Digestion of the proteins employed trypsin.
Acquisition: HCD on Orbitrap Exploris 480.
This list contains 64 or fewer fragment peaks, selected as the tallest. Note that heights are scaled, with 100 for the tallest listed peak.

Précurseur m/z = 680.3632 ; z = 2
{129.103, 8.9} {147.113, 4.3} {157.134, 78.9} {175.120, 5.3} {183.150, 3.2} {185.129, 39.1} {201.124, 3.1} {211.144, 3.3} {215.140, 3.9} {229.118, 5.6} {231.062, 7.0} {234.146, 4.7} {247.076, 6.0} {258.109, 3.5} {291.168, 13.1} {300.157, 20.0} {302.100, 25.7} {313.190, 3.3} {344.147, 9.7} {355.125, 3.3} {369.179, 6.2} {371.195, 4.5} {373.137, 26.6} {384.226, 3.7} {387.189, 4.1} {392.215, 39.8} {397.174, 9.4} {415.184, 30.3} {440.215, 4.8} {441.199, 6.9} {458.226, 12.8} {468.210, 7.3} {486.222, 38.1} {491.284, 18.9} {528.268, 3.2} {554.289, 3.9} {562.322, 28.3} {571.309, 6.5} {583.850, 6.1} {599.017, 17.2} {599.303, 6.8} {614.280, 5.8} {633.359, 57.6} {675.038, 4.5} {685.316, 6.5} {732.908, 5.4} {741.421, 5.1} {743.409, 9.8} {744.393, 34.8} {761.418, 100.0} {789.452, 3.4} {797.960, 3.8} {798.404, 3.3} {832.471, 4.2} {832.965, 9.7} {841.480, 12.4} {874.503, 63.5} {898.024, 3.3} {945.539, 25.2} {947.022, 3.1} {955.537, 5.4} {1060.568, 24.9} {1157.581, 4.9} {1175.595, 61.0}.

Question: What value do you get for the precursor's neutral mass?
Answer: 1358.712 Da, from (m/z − 1.00728) × 2.

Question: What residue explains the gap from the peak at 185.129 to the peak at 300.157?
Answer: Difference 115.028, in line with aspartate (D) (residue mass 115.027).

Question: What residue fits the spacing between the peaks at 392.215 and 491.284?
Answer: The gap amounts to 99.069; the matching residue is valine (V) at residue mass 99.068.

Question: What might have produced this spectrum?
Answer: ALDDAIQAAVTGSK, confident, 99%

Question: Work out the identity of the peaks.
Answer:
mz,ion
147.11,y1
234.15,y2
291.17,y3
392.22,y4
491.28,y5
562.32,y6
633.36,y7
761.42,y8
874.50,y9
945.54,y10
1060.57,y11
1175.60,y12
185.13,b2
300.16,b3
415.18,b4
486.22,b5
599.30,b6
798.40,b8
129.10,y1-H2O
743.41,y8-H2O
744.39,y8-NH3
1157.58,y12-H2O
397.17,b4-H2O
468.21,b5-H2O
157.13,a2
387.19,a4
458.23,a5
571.31,a6
201.12,int. VT
229.12,int. LD
231.06,int. DD
302.10,int. DDA
313.19,int. AIQ
344.15,int. LDD
384.23,int. AIQA

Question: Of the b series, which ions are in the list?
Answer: b2, b3, b4, b5, b6 and b8.

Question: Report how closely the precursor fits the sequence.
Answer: The theoretical m/z is 680.3594, which gives an error of +5.7 ppm.